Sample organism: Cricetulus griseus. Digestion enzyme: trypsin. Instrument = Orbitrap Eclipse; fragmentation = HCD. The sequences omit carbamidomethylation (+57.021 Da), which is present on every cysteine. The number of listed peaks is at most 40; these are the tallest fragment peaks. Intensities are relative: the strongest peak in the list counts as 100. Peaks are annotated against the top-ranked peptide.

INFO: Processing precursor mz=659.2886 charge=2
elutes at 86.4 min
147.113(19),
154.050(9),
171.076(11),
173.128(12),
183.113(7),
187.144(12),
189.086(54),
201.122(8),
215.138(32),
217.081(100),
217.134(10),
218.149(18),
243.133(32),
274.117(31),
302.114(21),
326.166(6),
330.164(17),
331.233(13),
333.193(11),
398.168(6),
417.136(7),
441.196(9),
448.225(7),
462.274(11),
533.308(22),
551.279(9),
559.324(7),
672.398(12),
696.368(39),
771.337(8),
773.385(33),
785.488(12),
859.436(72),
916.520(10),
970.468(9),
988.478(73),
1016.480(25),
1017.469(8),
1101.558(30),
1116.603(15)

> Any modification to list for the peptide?
Modifications to report: none.

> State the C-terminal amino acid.
The residue is lysine (K).

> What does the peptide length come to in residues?
The peptide is 10 residues long.

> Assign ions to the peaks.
{"147.113": "y(1)", "333.193": "y(2)", "448.225": "y(3)", "773.385": "y(6)", "1016.480": "y(8)", "302.114": "b(2)", "417.136": "b(3)", "274.117": "a(2)"}

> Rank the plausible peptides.
DWDQPVEDWK
Estimated probability: 0.99

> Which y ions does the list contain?
y1, y2, y3, y6 and y8.

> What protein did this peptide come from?
LOW QUALITY PROTEIN: F-box only protein 6 isoform X2 (LOC100762938, A0A9J7JEQ9), residues 58 to 67 (shared; other genes: 3).

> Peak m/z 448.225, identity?
The ion y(3) gives the peak at m/z 448.225; it corresponds to the last 3 residues (DWK), charge 1+.

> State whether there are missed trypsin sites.
It has none.